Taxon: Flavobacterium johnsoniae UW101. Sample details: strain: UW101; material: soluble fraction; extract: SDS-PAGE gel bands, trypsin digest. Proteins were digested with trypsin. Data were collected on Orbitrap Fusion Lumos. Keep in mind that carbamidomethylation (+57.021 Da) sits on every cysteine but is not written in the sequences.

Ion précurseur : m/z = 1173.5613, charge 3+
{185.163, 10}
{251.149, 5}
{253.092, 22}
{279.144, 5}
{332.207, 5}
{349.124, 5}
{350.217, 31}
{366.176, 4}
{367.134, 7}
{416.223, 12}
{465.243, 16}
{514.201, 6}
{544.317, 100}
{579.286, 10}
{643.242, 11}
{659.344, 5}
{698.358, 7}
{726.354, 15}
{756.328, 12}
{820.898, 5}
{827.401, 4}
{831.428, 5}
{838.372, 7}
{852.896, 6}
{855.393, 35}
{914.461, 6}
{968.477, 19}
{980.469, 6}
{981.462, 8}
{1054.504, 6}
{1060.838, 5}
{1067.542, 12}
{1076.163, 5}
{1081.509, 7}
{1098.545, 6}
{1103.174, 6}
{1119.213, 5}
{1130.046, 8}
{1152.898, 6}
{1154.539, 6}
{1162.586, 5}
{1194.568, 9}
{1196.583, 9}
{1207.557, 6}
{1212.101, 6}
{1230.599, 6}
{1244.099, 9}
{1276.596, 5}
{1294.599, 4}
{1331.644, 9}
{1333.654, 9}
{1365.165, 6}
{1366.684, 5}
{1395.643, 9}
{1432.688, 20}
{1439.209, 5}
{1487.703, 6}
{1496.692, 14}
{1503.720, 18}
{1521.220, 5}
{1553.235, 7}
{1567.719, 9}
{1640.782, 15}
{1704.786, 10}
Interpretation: VIHDNFEIVEGLM(ox)TTVHATTSTQM(ox)TADGPSRK
Conf.: almost certain
Modifications: oxidation on M13 and oxidation on M24
Theoretical neutral mass: 3517.6817 Da
Precursor error: -5.6 ppm
Protein match: Glyceraldehyde-3-phosphate dehydrogenase (Fjoh_4590, A5FB24)
Organism: Flavobacterium johnsoniae
Neutral mass: 3517.662 Da
Fragment matches: a2 at 185.163, int(IH) at 251.149, int(HD) at 253.092, b3-18 at 332.207, b3 at 350.217, int(IHD) at 366.176, int(HDN) at 367.134, b4 at 465.243, int(HDNF) at 514.201, y5 at 544.317, b5 at 579.286, y6 at 659.344, a6 at 698.358, b6 at 726.354, y16-64^2 at 820.898, a7 at 827.401, y8 at 831.428, b7-17 at 838.372, y16^2 at 852.896, b7 at 855.393, y9-64 at 914.461, b8 at 968.477, b9 at 1067.542, b10 at 1196.583, y11 at 1207.557, y12-64 at 1230.599, y12-18 at 1276.596, y12 at 1294.599, y13-64 at 1331.644, b12 at 1366.684, y13 at 1395.643, y14-64 at 1432.688, y14 at 1496.692, y15-64 at 1503.720, y15 at 1567.719, y16-64 at 1640.782, y16 at 1704.786